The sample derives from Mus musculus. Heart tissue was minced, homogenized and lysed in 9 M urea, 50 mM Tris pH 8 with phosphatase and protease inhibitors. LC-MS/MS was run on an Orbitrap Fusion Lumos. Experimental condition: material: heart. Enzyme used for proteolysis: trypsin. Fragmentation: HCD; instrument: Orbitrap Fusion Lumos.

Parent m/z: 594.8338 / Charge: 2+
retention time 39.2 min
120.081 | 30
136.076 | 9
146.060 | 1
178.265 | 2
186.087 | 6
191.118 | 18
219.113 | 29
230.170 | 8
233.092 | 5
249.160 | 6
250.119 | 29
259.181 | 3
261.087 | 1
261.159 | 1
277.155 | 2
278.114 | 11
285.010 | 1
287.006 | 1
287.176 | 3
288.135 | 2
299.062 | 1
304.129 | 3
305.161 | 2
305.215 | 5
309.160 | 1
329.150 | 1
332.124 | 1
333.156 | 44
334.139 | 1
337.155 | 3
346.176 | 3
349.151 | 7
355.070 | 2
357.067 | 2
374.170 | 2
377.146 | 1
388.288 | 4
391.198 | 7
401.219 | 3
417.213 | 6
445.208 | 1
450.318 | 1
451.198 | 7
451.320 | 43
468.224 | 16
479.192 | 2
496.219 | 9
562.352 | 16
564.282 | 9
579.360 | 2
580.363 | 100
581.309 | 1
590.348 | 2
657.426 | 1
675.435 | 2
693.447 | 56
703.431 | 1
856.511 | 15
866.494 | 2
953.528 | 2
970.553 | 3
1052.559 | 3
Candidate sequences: {"FANYIEK(+304.21)": "secure"}
Mods: a TMTpro tag on K7 | Chemical formula: C50[13C]7H86N10[15N]2O15 | Theoretical neutral mass: 1187.6511 Da | Precursor error: +1.6 ppm | Matched intensity: 83% | Cleavages seen: 5 of 6 | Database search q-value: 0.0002 | Taxon: Mus musculus | Order not fixed by the main ion series: F1-A2
Fragment assignments:
120.08: imm F
136.08: imm Y
186.09: internal AN
191.12: a2
219.11: b2
249.16: internal YI-28
250.12: internal NY-28
277.16: internal YI
278.11: internal NY
305.16: a3
305.22: tag ion
333.16: b3
349.15: internal ANY
391.20: internal NYI
451.32: y1
468.22: a4
479.19: b4-17
496.22: b4
562.35: y2-18
580.36: y2
675.44: y3-18
693.45: y3
856.51: y4
953.53: y5-17
970.55: y5